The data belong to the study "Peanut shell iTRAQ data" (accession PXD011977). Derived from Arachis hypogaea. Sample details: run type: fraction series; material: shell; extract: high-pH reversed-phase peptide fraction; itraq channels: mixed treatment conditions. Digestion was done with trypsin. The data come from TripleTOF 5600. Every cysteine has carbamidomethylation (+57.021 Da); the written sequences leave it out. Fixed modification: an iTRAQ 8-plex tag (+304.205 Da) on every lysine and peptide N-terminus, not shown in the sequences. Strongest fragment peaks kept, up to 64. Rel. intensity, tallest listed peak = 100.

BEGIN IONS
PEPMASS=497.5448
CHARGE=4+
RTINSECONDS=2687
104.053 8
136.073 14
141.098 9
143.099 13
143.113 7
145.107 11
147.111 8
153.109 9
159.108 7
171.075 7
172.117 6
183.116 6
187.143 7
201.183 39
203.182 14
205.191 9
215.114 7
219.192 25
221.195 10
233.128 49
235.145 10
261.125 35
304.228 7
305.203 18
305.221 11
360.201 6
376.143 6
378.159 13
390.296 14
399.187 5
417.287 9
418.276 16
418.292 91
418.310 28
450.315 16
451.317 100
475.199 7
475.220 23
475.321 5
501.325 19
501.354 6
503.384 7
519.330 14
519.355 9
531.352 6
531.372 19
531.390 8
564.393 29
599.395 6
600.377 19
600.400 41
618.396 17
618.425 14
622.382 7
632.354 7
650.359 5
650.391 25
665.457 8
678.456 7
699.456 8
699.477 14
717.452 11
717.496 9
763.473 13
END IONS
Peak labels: {"104.053": "Imm-M", "136.073": "Imm-Y", "378.159": "int. YVD", "390.296": "a1", "418.292": "b1", "451.317": "y1", "475.220": "int. PYVD", "503.384": "a2", "531.372": "b2", "564.393": "y2", "600.400": "b3-H2O", "618.425": "b3", "665.457": "y3", "699.477": "b4-H2O", "717.496": "b4"}
Assignment: LISVPYVDMTLK
Assignment confidence: near certain
Mods: only the fixed ones; Formula: C78[13C]14H155N19[15N]2O24S; Precursor mass error: -9.2 ppm; Matched intensity: 40%; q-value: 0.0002; Measured neutral mass: 1986.150 Da; Order taken from the database: P5-M9